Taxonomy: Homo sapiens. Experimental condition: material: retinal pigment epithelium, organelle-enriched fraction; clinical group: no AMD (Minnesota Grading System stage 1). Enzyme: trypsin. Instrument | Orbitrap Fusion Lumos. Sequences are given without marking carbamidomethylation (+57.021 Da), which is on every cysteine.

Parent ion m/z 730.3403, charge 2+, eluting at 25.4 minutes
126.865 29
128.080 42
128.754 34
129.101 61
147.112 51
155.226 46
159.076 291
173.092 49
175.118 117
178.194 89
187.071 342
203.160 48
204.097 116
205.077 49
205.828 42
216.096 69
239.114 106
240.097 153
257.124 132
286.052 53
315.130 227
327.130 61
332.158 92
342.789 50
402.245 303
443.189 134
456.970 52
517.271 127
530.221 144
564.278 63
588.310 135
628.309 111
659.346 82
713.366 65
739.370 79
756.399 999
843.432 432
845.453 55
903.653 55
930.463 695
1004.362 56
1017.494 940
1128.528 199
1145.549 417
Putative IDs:
#1 DAQQSSSPAADNLR	confident, 99%
Mods: none
Molecular formula: C57H94N20O25
Calculated mass: 1458.6699 Da
Error: -2.6 ppm
Explained intensity: 81%
Protein match: Ubiquitin conjugation factor E4 A (UBE4A, Q14139)
Protein's organism: Homo sapiens
Precursor neutral mass: 1458.666 Da
Order taken from the database: D1-A2, N12-L13
Peak assignments: 159.076 = a2, 175.118 = y1, 187.071 = b2, 216.096 = internal-QS, 257.124 = internal-QQ, 315.130 = b3, 402.245 = y3, 443.189 = b4, 517.271 = y4, 530.221 = b5, 564.278 = y11-H2O^2, 588.310 = y5, 628.309 = y12-H2O^2, 659.346 = y6, 739.370 = y7-NH3, 756.399 = y7, 843.432 = y8, 930.463 = y9, 1017.494 = y10, 1128.528 = y11-NH3, 1145.549 = y11